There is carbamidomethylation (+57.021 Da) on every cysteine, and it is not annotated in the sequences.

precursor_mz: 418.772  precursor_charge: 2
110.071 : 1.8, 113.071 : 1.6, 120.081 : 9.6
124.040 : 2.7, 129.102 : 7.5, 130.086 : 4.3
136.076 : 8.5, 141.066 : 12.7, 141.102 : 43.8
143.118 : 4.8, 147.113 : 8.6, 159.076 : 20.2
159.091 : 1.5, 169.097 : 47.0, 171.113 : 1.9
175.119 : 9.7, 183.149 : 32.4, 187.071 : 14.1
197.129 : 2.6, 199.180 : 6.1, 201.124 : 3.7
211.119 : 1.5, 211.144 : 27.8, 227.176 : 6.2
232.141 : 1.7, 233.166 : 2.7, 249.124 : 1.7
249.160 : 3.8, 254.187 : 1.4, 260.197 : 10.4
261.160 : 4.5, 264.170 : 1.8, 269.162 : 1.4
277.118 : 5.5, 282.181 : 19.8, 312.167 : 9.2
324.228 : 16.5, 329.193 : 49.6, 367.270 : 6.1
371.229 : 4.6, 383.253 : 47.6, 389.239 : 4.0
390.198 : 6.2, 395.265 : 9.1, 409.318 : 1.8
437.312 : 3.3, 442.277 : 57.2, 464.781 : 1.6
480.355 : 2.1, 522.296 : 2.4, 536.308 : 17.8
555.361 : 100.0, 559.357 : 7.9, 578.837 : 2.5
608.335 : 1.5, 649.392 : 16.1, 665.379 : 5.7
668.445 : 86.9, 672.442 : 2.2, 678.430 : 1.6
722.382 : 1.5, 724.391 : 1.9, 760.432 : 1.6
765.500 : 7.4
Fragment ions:
y1: 175.12
y2: 232.14
y3: 329.19
y4: 442.28
y5: 555.36
y6: 668.45
y7: 765.50
y7++: 383.25
b2: 169.10
b3: 282.18
b4: 395.27
y3-NH3: 312.17
b3-H2O: 264.17
a2: 141.10
a3: 254.19
a4: 367.27
PL-CO internal: 183.15
LL-CO internal: 199.18
PL internal: 211.14
LL internal: 227.18
PLL internal: 324.23
PLLL internal: 437.31
Possible sequences:
- APLLLPGR | secure, 99%
PTMs: none; Intensity explained: 73%; Backbone bonds with an ion: 7 of 7; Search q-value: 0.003; Source protein: NAD(P) transhydrogenase, mitochondrial (Nnt, Q61941); Precursor neutral mass: 835.529 Da; Termini: one end was not made by the enzyme; Residues whose order the peaks leave open: none

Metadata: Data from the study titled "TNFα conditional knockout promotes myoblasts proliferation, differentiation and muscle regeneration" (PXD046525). Organism of origin: Mus musculus. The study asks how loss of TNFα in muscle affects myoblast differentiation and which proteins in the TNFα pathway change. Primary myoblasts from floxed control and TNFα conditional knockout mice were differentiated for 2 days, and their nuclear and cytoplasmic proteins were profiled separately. Conditions of this sample: material: primary myoblasts; genotype: floxed control (Tnf flox); time: 2 days differentiation; extract: cytoplasmic protein fraction. Digestion enzyme: trypsin. Mass spectrometer: Orbitrap Exploris 480. Fragmentation method: HCD.